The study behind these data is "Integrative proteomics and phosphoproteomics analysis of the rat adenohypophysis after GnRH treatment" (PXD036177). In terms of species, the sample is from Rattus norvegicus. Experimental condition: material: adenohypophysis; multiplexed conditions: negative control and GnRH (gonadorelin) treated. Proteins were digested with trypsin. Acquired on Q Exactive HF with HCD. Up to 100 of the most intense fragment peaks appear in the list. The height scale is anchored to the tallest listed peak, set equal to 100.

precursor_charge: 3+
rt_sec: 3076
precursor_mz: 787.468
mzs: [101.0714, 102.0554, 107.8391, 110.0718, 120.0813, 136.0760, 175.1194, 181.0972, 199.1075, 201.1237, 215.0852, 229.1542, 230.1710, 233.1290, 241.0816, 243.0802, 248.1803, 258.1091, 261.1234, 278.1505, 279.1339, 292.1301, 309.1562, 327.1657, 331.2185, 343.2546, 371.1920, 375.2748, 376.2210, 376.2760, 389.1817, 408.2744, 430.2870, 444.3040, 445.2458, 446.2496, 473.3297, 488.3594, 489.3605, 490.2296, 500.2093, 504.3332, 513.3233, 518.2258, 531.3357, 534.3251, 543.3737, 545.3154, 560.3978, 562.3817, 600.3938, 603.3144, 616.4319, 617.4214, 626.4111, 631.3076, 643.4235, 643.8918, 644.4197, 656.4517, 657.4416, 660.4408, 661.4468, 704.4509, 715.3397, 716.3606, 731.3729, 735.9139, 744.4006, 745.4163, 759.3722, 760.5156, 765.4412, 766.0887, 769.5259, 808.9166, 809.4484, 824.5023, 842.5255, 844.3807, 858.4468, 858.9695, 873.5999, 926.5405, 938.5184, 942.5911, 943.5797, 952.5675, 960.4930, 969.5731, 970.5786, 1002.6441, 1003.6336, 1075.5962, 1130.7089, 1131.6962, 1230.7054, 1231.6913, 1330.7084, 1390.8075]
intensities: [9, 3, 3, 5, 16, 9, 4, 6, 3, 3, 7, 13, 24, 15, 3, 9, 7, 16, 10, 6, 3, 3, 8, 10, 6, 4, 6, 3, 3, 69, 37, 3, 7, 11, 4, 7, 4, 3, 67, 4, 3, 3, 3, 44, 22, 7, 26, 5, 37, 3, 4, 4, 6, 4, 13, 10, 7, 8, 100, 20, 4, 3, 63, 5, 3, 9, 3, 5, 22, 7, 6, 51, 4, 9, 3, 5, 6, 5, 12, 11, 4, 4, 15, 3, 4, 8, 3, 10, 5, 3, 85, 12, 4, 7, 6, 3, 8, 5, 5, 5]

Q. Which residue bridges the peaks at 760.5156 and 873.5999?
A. Delta = 113.0843; match: leucine or isoleucine (L/I) (residue mass 113.0841).

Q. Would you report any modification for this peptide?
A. Yes, it is modified: a TMT 6/10/11-plex tag on the N-terminus and a TMT 6/10/11-plex tag on K17.

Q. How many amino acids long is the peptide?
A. The peptide has 17 residues.

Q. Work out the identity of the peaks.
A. 376.2760 [y1+ +K[TMT6plex]]; 489.3605 [y2+ +L]; 560.3978 [y3+ +A]; 661.4468 [y4+ +T]; 760.5156 [y5+ +V]; 873.5999 [y6+ +I]; 1002.6441 [y7+ +E]; 1130.7089 [y8+ +Q]; 1390.8075 [y10+ +PY]; 331.2185 [b1+ +[TMT6plex]-T]; 430.2870 [b2+ +V]; 531.3357 [b3+ +T]; 644.4197 [b4+ +I]; 842.5255 [b6+ +PT]; 970.5786 [b7+ +Q]; 1230.7054 [b9+ +PY]; 543.3737 [y3-NH3+]; 513.3233 [b3-H2O+]; 626.4111 [b4-H2O+]; 824.5023 [b6-H2O+]; 952.5675 [b7-H2O+]; 942.5911 [a7+]; 181.0972 [int(PT-H2O)]; 199.1075 [int(PT)]; 201.1237 [int(VT)]; 233.1290 [int(PY-CO)]; 258.1091 [int(QE)]; 261.1234 [int(PY)]; 292.1301 [int(YQ)]; 309.1562 [int(PTQ-H2O)]; 327.1657 [int(PTQ)]; 371.1920 [int(QEI)]; 389.1817 [int(QPY)]; 490.2296 [int(TQPY)]; 518.2258 [int(PYQE)]; 631.3076 [int(PYQEI)]; 715.3397 [int(PTQPYQ)]; 101.0714 [imm(Q)]; 102.0554 [imm(E)]; 136.0760 [imm(Y)]; 230.1710 [tag ion]

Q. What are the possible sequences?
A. [TMT6plex]-TVTIPTQPYQEIVTALK[TMT6plex] [very high, 99%]

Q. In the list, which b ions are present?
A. b1, b2, b3, b4, b6, b7 and b9.

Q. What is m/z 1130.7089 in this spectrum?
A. At m/z 1130.7089: y8+, corresponding to the last 8 residues (QEIVTALK), charge 1+.